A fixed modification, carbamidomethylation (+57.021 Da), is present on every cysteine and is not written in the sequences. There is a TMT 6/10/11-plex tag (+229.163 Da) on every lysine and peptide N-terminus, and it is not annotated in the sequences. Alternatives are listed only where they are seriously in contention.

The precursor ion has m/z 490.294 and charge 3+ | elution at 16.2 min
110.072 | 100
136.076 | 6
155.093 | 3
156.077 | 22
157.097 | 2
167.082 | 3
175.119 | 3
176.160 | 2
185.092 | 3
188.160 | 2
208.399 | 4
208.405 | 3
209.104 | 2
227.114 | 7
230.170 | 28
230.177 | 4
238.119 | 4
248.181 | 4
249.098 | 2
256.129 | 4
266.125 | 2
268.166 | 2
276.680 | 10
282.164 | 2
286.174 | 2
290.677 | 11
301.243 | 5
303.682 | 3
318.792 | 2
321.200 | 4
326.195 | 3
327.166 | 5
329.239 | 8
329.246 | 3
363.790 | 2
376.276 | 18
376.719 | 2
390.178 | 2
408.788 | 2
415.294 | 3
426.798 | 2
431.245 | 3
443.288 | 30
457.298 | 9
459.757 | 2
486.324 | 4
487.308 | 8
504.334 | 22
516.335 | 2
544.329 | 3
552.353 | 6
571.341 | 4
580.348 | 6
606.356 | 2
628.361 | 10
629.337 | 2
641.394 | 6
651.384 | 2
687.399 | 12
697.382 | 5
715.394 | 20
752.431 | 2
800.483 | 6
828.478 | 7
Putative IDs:
* VQNGSIHQK (60%)
* VQNGSLHQK (40%)
Labelled peaks for the first candidate: immonium H = 110.072, intact tag = 230.170, internal HQ = 266.125, a1 = 301.243, y3++ = 321.200, b1 = 329.239, y1 = 376.276, b2 = 457.298, y2-H2O = 486.324, y2-NH3 = 487.308, y2 = 504.334, b3 = 571.341, b4 = 628.361, y3 = 641.394, a5 = 687.399, b5-H2O = 697.382, b5 = 715.394, a6 = 800.483, b6 = 828.478

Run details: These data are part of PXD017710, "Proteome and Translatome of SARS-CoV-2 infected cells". Biological source: Homo sapiens. Human cells were infected with SARS-CoV-2 and their proteome and translatome were profiled at 2, 6, 10 and 24 hours after infection. Samples were multiplexed with TMT labelling, with a bridge channel of control sample, and the pooled multiplex was fractionated by high-pH reversed-phase chromatography. Sample conditions: run type: fraction series; material: cells; fraction: 8. Proteolytic enzyme: trypsin. The instrument in this experiment was Q Exactive HF; ions were fragmented by HCD.